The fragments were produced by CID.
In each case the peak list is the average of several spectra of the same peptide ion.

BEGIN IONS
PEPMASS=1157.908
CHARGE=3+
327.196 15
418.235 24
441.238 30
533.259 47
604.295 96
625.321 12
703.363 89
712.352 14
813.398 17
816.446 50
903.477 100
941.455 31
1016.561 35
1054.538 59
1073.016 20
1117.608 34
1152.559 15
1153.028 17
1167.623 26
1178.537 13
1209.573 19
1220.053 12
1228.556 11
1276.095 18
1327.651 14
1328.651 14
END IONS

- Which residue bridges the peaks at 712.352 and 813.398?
  A gap of 101.046 fits threonine (T), residue mass 101.048.

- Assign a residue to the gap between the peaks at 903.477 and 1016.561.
  A gap of 113.084 fits leucine or isoleucine (L/I), residue mass 113.084.

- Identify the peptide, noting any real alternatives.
  NIVNPSSTGAILC[Carbamidomethyl]GPNEMQEELTLSLVADGVSR [near certain]

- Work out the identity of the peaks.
    327.20 b3
  418.24 y4
  441.24 b4
  533.26 y5
  604.30 y6
  625.32 b6
  703.36 y7
  712.35 b7
  813.40 b8
  816.45 y8
  903.48 y9
  941.46 b10
  1016.56 y10
  1054.54 b11
  1073.02 y20(2+)
  1117.61 y11
  1153.03 y21(2+)
  1167.62 b12
  1209.57 y22(2+)
  1327.65 b13
  1328.65 b13 isotope